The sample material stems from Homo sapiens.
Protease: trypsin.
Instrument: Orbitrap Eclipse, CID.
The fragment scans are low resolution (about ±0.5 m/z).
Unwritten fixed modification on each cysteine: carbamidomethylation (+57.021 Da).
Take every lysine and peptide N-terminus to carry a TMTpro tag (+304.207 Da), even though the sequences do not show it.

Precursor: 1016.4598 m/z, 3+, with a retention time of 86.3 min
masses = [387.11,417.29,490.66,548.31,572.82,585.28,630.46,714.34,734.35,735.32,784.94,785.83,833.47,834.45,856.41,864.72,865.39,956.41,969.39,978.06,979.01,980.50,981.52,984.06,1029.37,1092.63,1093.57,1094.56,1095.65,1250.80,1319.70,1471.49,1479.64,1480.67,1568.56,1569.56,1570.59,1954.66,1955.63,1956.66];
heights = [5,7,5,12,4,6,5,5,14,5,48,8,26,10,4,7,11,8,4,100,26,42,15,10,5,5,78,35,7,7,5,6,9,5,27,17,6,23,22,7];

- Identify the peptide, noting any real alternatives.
  GADWVFIPECPPDDDWEEHLCR
Match probability: 0.99
Also possible: none

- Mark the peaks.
  - b_5^2+, 417.29
- b_3, 548.31
- y_8^2+, 572.82
- y_4, 585.28
- y_9^2+, 630.46
- y_5, 714.34
- b_4, 734.35
- b_4 isotope, 735.32
- y_12^2+, 784.94
- b_5, 833.47
- b_5 isotope, 834.45
- y_13^2+, 864.72
- y_15^2+, 978.06
- b_6, 980.50
- b_6 isotope, 981.52
- y_7, 1029.37
- b_7, 1093.57
- b_7 isotope, 1094.56
- y_19^2+, 1250.80
- b_9, 1319.70
- y_11, 1471.49
- b_10, 1479.64
- b_10 isotope, 1480.67
- y_12, 1568.56
- y_12 isotope, 1569.56
- y_15, 1954.66
- y_15 isotope, 1955.63